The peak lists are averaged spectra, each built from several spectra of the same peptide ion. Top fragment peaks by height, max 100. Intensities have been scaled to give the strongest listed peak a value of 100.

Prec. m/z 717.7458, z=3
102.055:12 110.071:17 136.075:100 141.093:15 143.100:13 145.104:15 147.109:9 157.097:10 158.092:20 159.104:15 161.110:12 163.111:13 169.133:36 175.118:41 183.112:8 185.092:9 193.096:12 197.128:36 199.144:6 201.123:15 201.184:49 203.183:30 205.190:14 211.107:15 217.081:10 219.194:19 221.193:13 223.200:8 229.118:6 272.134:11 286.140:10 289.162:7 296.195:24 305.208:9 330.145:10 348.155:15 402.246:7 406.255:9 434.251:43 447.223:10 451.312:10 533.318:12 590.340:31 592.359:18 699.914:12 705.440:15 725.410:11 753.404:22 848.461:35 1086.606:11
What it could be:
1) (itraq8)-EVGYPVVVRPSYVLGGR - 99%
Mods: an iTRAQ 8-plex tag on the N-terminus
Calculated mass: 2150.2155 Da
Matched intensity: 50%
Backbone bonds with an ion: 8 of 16
Source protein: Carbamoyl phosphate synthase arginine-specific large chain, chloroplastic (CARB, Q42601)
Position in protein: 810-826
Taxon: Arabidopsis thaliana
Residues the ladder does not order: P5-R9, P10-V13
Annotated peaks:
102.055	imm. E
136.075	imm. Y
158.092	y1-NH3
175.118	y1
272.134	y3-NH3
289.162	y3
296.195	int PVV
305.208	cleaved tag
330.145	int PSY-H2O
348.155	int PSY
402.246	y4
406.255	a1
434.251	b1
447.223	int PSYV
533.318	b2
590.340	b3
699.914	y13 2+
725.410	a4
753.404	b4
848.461	y8
1086.606	y10-NH3

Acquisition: Source organism: Arabidopsis thaliana. Fragmentation mode: HCD.